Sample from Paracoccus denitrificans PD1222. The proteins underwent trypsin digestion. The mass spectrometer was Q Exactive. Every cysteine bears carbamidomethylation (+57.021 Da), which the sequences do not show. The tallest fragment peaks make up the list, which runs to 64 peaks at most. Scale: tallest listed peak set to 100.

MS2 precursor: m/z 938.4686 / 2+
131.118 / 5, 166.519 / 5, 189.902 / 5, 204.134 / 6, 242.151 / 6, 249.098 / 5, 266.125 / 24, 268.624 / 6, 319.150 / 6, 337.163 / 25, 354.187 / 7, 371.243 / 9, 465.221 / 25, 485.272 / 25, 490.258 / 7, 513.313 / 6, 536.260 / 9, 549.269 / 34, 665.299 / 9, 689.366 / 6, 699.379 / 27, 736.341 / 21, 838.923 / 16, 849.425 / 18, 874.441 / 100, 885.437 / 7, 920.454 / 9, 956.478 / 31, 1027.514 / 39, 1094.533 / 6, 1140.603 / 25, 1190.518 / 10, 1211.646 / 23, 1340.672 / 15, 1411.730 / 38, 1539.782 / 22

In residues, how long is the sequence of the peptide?
The peptide has 19 residues.

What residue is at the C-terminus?
Arginine, R.

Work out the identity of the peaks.
371.243 = y3 | 513.313 = y5 | 699.379 = y7 | 885.437 = y9 | 956.478 = y10 | 1027.514 = y11 | 1140.603 = y12 | 1211.646 = y13 | 1340.672 = y14 | 1411.730 = y15 | 1539.782 = y16 | 838.923 = y17++ | 337.163 = b3 | 465.221 = b4 | 536.260 = b5 | 665.299 = b6 | 736.341 = b7 | 849.425 = b8 | 920.454 = b9 | 319.150 = b3-H2O | 266.125 = int QH

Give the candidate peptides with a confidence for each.
AQHQAEALAAADGEAAPVR 0.99